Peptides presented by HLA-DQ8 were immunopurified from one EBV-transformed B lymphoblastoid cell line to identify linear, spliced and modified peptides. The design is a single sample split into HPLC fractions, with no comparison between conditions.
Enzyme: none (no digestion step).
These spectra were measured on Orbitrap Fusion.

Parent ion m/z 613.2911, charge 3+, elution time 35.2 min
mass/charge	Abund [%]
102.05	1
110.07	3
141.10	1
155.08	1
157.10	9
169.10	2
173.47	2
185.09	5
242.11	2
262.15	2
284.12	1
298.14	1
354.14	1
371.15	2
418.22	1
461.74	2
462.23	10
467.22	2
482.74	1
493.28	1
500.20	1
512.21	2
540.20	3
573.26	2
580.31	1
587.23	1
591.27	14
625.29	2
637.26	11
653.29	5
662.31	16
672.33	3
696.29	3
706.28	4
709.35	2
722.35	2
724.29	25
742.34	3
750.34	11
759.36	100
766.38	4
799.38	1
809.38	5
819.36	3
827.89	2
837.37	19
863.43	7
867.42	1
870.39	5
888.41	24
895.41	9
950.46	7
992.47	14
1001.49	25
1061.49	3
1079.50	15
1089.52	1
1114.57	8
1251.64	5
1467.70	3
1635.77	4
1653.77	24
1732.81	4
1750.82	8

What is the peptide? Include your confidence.
* SPGESEHLLEPAEAERS (99%)

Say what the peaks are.
y2: 262.15
y4: 462.23
y5: 591.27
y6: 662.31
y7: 759.36
y8: 888.41
y9: 1001.49
y10: 1114.57
y11: 1251.64
y13: 1467.70
y15: 1653.77
y16: 1750.82
b2: 185.09
b3: 242.11
b4: 371.15
b6: 587.23
b7: 724.29
b8: 837.37
b9: 950.46
b10: 1079.50
b16: 1732.81
y5-H2O: 573.26
y7-NH3: 742.34
y8-H2O: 870.39
y15-H2O: 1635.77
b7-H2O: 706.28
b8-H2O: 819.36
b10-H2O: 1061.49
a2: 157.10
a7: 696.29
a8: 809.38
internal-PA-CO: 141.10
internal-PG: 155.08
internal-PA: 169.10
internal-PGE: 284.12
internal-EPA: 298.14
internal-SEH: 354.14
internal-SEHL: 467.22
internal-EHLL: 493.28
internal-PGESE: 500.20
internal-PGESEH: 637.26
immonium E: 102.05
immonium H: 110.07